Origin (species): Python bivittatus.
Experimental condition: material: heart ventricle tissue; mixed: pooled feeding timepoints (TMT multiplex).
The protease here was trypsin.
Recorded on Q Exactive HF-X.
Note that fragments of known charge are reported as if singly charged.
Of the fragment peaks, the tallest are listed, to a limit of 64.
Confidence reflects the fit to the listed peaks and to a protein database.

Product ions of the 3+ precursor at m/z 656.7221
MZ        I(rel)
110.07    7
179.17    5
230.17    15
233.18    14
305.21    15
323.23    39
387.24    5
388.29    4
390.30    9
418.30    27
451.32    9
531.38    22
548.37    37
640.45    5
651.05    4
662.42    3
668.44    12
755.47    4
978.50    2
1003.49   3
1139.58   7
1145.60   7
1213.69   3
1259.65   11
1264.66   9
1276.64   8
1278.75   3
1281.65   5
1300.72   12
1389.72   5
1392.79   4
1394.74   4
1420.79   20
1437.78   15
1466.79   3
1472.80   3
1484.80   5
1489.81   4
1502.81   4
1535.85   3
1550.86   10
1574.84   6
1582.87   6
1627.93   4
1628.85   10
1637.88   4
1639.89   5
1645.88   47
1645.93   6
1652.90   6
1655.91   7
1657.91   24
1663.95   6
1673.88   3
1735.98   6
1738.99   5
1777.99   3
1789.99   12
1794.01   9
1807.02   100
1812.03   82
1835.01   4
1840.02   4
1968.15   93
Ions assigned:
1213.69 y7
1300.72 y8 +S
1437.78 y9 +H
1550.86 y10 +L
418.30 b1 +(tmtpro)-L
531.38 b2 +L
668.44 b3 +H
755.47 b4 +S
390.30 a1
640.45 a3
651.05 prec-17^3
1968.15 prec
110.07 immonium H
305.21 tag ion
Rank 1: (tmtpro)-LLHSENYVTK(tmtpro)R
Estimated confidence: confident, 99%
Not ruled out: none in contention
Modified residues: a TMTpro tag on the N-terminus and a TMTpro tag on K10
Cleavages seen: 4 of 10
Protein's organism: Python bivittatus
Order not fixed by the main ion series: E5-R11